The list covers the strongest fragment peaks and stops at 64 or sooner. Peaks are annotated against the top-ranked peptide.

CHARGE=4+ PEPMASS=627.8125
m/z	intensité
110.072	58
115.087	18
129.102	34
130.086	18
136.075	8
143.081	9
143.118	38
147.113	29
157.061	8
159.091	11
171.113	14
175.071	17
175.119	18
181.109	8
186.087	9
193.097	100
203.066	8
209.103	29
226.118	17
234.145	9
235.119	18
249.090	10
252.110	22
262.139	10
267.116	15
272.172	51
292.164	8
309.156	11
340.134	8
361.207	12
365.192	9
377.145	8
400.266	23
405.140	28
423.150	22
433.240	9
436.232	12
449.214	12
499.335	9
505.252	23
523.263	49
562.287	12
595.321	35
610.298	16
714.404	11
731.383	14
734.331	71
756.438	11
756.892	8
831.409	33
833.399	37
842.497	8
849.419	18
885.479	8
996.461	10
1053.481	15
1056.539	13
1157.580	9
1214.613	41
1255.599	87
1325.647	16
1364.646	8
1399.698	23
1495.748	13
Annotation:
mz,ion
175.119,y1
272.172,y2
400.266,y3
499.335,y4
756.438,y6
885.479,y7
1056.539,y9
1157.580,y10
1214.613,y11
1399.698,y13
756.892,y14²⁺
209.103,b2
365.192,b4
436.232,b5
523.263,b6
262.139,b6²⁺
849.419,b9
996.461,b10
1325.647,y12-NH3
1495.748,y14-NH3
505.252,b6-H2O
831.409,b9-H2O
181.109,a2
110.072,immonium H
Candidate sequences:
#1 HAVGASPQTM(ox)LGQGTGNEEQVKPR | 99%
Molecular formula: C103H170N34O37S
Monoisotopic mass: 2507.2187 Da
Precursor error: +0.9 ppm
Matched intensity: 37%
Backbone bonds with an ion: 16 of 23
Precursor neutral mass: 2507.221 Da
Stretches of unproven order: H1-A2, V3-G4, P7-T9, G12-Q13, G16-N17, E19-Q20

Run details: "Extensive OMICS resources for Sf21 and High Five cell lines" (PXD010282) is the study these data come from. Organisms in this study: Spodoptera frugiperda and Trichoplusia ni. The protein sample was treated with trypsin for digestion. Multiply charged fragments may be listed at their singly charged m/z, since the data were charge-deconvoluted.